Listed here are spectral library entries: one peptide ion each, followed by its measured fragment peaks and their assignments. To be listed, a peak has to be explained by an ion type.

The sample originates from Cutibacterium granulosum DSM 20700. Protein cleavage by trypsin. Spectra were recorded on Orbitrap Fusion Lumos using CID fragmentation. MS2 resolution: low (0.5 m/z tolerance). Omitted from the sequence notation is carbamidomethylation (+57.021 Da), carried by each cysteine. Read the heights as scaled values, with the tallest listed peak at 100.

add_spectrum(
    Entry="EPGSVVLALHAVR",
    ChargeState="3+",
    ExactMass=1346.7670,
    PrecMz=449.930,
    mzs=[173.10, 209.09, 284.18, 353.18, 390.42, 434.22, 439.93, 452.25, 489.52, 532.95, 551.29, 552.23, 561.42],
    intensities=[16, 12, 17, 15, 20, 57, 100, 9, 24, 6, 13, 2, 30],
    assignment=["y3++", "b2-H2O", "b3", "b4-H2O", "y7++", "b9++", "y8++", "b5-H2O", "y9++", "y10++", "b6-H2O", "b6-H2O 13C", "y11++"]
)
Confidence: near certain

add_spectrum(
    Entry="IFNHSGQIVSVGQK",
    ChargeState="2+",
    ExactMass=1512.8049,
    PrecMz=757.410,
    mzs=[261.14, 332.18, 375.32, 431.24, 484.22, 512.22, 518.31, 519.33, 570.46, 599.32, 617.47, 618.49, 627.43, 730.49, 731.52, 748.67, 784.36, 897.60, 915.52, 916.47, 979.51, 996.51, 997.57, 1002.56, 1003.47, 1083.52, 1367.63],
    intensities=[10, 23, 13, 22, 22, 17, 74, 14, 32, 12, 30, 16, 35, 23, 12, 100, 9, 27, 50, 21, 17, 36, 23, 54, 17, 10, 11],
    assignment=["b2", "y3", "b3", "y4", "a4", "b4", "y5", "y5 13C", "y11++", "b5", "y6", "y6 13C", "y12++", "y7", "y7 13C", "parent-H2O++", "b7", "b8 or y9-H2O", "y9", "y9 13C", "b9-NH3", "b9", "b9 13C", "y10", "y10 13C", "b10", "b13"]
)
Confidence: near certain